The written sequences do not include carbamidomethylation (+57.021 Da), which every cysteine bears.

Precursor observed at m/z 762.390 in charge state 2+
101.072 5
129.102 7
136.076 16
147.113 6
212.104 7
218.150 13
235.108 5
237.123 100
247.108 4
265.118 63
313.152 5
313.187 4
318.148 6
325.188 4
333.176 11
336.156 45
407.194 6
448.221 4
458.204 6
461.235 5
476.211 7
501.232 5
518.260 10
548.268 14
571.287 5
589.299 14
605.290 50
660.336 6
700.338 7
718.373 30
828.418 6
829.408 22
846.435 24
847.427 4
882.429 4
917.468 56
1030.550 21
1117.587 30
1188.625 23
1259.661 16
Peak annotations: 147.113 is y1 +K; 218.150 is y2 +A; 333.176 is y3 +D; 461.235 is y4 +Q; 548.268 is y5 +S; 605.290 is y6 +G; 718.373 is y7 +L; 846.435 is y8 +Q; 917.468 is y9 +A; 1030.550 is y10 +L; 1117.587 is y11 +S; 1188.625 is y12 +A; 1259.661 is y13 +A; 265.118 is b2 +TY; 336.156 is b3 +A; 407.194 is b4 +A; 129.102 is y1-H2O; 828.418 is y8-H2O; 829.408 is y8-NH3; 247.108 is b2-H2O; 318.148 is b3-H2O; 476.211 is b5-H2O; 589.299 is b6-H2O; 660.336 is b7-H2O; 237.123 is a2; 235.108 is internal-YA; 313.187 is internal-LAQ; 101.072 is imm(Q); 136.076 is imm(Y)
Candidate: TYAASLAQLGSQDAK (confident)
Modified residues: none | Theoretical neutral mass: 1522.7627 Da | Bond coverage: 13 of 14 | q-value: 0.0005

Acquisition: Species in the dataset: Homo sapiens and Burkholderia thailandensis. The study applies BONCAT labelling (azidonorleucine incorporated through an engineered methionyl-tRNA synthetase, then biotin click chemistry and streptavidin enrichment) to Burkholderia thailandensis. It profiles the bacterial proteome during infection of A549 human lung epithelial cells and compares it with bacterial monoculture in LB. Input lysates and enriched eluates were analysed, with three biological replicates per condition for the quantitative comparison. For digestion, trypsin was used. MS instrument: Q Exactive.